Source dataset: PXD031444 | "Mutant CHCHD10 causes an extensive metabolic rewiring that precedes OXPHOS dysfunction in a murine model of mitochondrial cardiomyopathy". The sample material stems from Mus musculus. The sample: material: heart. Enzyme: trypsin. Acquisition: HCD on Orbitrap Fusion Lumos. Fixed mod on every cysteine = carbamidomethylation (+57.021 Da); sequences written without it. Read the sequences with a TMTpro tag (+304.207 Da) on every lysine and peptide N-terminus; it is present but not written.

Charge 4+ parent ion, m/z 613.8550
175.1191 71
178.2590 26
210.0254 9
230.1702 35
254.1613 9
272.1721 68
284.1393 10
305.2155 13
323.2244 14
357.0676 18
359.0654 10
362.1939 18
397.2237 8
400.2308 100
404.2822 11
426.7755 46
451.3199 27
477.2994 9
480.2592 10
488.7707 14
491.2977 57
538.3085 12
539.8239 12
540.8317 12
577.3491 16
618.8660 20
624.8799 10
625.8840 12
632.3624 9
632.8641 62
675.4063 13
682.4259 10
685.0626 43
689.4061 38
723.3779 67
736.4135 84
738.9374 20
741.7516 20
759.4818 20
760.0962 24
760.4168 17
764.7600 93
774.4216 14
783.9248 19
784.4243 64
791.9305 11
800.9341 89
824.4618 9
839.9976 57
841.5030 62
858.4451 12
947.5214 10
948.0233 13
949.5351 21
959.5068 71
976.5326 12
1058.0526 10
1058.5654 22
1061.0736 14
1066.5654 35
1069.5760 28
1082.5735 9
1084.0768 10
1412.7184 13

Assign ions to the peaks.
* 175.1191 = y1
* 254.1613 = internal PR
* 284.1393 = internal PW
* 305.2155 = intact tag
* 362.1939 = y6(2+)
* 397.2237 = internal PWL
* 400.2308 = y3
* 426.7755 = b2(2+)
* 480.2592 = y8-NH3(2+)
* 488.7707 = y8(2+)
* 491.2977 = b3(2+)
* 538.3085 = y9(2+)
* 539.8239 = b4(2+)
* 577.3491 = b9(3+)
* 632.8641 = b5(2+)
* 685.0626 = b12(3+)
* 689.4061 = b6(2+)
* 723.3779 = y6
* 736.4135 = y12(2+)
* 738.9374 = b7(2+)
* 760.0962 = b14(3+)
* 791.9305 = y13-H2O(2+)
* 800.9341 = y13(2+)
* 858.4451 = y14(2+)
* 959.5068 = y8-NH3
* 976.5326 = y8

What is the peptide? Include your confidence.
KDEPWLVPRPPEPQR
Estimated confidence: very strong, 99%

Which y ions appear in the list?
y1, y3, y6, y8, y9, y12, y13 and y14.

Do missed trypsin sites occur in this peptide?
Missed cleavage count: 1; located after K1.

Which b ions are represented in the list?
b2, b3, b4, b5, b6, b7, b9, b12 and b14.

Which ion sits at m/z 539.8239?
What appears at m/z 539.8239 is b4(2+), namely the first 4 residues (KDEP), charge 2+.